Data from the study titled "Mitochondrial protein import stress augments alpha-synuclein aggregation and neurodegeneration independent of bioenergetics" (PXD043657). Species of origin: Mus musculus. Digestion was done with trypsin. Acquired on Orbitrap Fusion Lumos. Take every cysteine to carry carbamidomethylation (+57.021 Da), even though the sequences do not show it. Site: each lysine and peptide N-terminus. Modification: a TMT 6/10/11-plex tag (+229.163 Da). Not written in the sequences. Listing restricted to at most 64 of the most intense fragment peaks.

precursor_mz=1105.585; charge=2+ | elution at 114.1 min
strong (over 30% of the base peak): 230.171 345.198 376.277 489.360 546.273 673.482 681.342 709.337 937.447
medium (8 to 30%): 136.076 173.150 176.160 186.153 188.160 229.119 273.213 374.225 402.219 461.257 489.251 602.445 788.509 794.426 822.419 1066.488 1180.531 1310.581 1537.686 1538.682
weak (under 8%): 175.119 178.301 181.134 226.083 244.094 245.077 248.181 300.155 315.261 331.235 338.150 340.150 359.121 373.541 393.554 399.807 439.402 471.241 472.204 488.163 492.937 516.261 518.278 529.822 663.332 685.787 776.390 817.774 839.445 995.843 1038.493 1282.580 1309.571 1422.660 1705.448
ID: DGSGYIDENELDALLK (very high, 99%)
Formula: C91[13C]8H158N20[15N]2O34; Calculated monoisotopic mass: 2209.1520 Da; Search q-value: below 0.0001; Source protein: Calretinin (Calb2, Q08331); Protein positions: 210-225; Taxon: Mus musculus
Peak labels: y1+ 376.28; y2+ 489.36; y3+ 602.45; y4+ 673.48; y5+ 788.51; b1+ 345.20; b2+ 402.22; b3+ 489.25; b4+ 546.27; b5+ 709.34; b6+ 822.42; b7+ 937.45; b8+ 1066.49; b9+ 1180.53; b10+ 1309.57; b11+ 1422.66; b12+ 1537.69; b3-H2O+ 471.24; a2+ 374.23; a3+ 461.26; a4+ 518.28; a5+ 681.34; a6+ 794.43; a8+ 1038.49; internal-EN-H2O 226.08; internal-ID 229.12; internal-EN 244.09; internal-DE 245.08; internal-LDA 300.16; internal-DEN 359.12; internal-IDEN 472.20; internal-DENE 488.16; imm. Y 136.08; whole tag 230.17; b10+ isotope 1310.58; b12+ isotope 1538.68